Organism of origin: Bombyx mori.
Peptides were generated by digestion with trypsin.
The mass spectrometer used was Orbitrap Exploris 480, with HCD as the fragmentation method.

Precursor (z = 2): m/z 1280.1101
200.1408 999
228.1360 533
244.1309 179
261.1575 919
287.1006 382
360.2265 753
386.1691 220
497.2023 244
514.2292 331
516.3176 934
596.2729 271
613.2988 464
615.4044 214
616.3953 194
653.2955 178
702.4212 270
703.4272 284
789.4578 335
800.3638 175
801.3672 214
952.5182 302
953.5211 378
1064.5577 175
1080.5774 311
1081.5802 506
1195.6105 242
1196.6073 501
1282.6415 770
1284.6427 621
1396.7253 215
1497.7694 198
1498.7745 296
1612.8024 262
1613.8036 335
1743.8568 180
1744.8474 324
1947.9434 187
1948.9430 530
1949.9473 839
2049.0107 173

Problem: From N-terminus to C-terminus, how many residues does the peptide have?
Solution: 24 residues.

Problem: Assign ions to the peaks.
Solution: 261.16 y2; 360.23 y3; 516.32 y5; 702.42 y7; 789.46 y8; 952.52 y9; 1080.58 y10; 1195.61 y11; 1282.64 y12; 228.14 b2; 514.23 b5; 613.30 b6; 244.13 y2-NH3; 497.20 b5-NH3; 596.27 b6-NH3; 653.30 b7-NH3; 800.36 b8-NH3; 200.14 a2; 287.10 DGN internal; 386.17 DGNV internal

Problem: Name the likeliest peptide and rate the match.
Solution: NIDGNVGFMDTLSN(deam)QYSSVGVVNK (firm, 98%)